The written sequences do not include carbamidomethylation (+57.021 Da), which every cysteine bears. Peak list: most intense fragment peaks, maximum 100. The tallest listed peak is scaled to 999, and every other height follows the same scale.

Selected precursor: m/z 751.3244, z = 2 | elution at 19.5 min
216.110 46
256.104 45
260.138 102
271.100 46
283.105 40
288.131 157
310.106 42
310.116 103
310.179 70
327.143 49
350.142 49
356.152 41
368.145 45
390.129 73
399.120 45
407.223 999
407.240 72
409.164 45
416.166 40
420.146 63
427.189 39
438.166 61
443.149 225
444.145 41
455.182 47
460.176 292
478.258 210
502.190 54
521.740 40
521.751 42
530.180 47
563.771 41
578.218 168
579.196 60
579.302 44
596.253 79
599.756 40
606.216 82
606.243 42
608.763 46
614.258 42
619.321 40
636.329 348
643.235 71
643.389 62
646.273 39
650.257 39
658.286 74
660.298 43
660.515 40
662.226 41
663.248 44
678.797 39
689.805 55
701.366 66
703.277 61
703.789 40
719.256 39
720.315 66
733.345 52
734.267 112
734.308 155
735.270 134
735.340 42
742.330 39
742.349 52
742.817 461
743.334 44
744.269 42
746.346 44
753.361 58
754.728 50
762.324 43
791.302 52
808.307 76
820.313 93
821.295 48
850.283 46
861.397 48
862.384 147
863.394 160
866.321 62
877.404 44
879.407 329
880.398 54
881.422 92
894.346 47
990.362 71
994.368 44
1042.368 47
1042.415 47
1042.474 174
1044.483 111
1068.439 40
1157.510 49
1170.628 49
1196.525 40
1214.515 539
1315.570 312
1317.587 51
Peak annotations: y2 at 310.179, y3 at 407.223, y4 at 478.258, y5 at 579.302, y6 at 636.329, y8 at 879.407, y9 at 1042.474, y9(2+) at 521.740, y10 at 1157.510, y11 at 1214.515, y12 at 1315.570, y12(2+) at 658.286, b2 at 288.131, b4 at 460.176, b7 at 866.321, y7-H2O at 733.345, y8-H2O at 861.397, y8-NH3 at 862.384, y11-H2O at 1196.525, b3-H2O at 327.143, b6-NH3 at 734.267, a2 at 260.138, precursor-H2O(2+) at 742.330, precursor-NH3(2+) at 742.817, y8-NH3 M+1 at 863.394
Candidate sequences:
1) WTGDYQDGTAPYK - very strong, 99%
PTMs: none
Chemical formula: C68H92N16O23
Theoretical neutral mass: 1500.6521 Da
Precursor error: -11.9 ppm
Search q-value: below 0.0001
Observed mass: 1500.634 Da
Specificity: one end was not made by the enzyme
Residues whose order the peaks leave open: Q6-D7, Y12-K13

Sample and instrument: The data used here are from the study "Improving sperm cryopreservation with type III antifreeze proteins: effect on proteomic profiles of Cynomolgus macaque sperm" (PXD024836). The digest was prepared with trypsin. Spectra from timsTOF Pro.